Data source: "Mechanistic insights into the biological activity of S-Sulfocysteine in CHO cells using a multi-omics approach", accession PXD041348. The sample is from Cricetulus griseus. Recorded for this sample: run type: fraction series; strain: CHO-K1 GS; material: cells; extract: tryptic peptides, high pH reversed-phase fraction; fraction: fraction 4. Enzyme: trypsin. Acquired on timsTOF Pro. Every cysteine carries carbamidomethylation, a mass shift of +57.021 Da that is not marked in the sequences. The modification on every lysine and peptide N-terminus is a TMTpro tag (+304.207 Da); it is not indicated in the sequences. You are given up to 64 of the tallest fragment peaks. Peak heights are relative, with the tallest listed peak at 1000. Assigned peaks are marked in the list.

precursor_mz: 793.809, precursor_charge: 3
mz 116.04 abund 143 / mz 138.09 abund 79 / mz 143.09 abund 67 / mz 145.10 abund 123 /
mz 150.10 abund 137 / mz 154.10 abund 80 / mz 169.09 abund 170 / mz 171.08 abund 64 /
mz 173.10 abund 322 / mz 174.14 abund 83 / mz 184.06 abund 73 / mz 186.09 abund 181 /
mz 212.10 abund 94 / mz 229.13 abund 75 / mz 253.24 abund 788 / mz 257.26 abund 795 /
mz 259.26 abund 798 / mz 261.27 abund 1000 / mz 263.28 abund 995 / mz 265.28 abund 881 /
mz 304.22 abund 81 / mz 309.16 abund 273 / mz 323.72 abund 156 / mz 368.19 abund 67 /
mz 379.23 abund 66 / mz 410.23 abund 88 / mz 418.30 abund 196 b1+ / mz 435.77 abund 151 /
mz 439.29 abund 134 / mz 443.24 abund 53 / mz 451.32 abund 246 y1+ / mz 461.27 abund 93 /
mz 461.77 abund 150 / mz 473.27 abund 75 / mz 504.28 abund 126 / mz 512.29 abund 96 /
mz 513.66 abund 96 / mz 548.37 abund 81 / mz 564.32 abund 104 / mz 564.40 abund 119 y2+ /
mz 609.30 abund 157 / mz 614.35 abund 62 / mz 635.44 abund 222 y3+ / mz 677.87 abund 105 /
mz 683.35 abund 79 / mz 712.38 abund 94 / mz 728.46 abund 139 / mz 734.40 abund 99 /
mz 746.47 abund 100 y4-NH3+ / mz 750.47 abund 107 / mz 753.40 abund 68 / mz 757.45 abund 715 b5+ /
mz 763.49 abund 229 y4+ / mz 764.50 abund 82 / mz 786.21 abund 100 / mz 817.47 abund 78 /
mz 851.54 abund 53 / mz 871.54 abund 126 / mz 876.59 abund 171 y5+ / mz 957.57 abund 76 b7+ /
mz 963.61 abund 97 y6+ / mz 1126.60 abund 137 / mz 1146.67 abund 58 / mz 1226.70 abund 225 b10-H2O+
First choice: LPGGQLSSTVTASLQALK
Conf.: very high
PTMs: only the fixed ones; Molecular formula: C93[13C]14H185N23[15N]4O32; Calculated monoisotopic mass: 2378.4030 Da; Share of listed intensity explained: 19%; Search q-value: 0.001; Observed mass: 2378.405 Da; Order not fixed by the main ion series: P2-Q5, L6-S7, S8-A12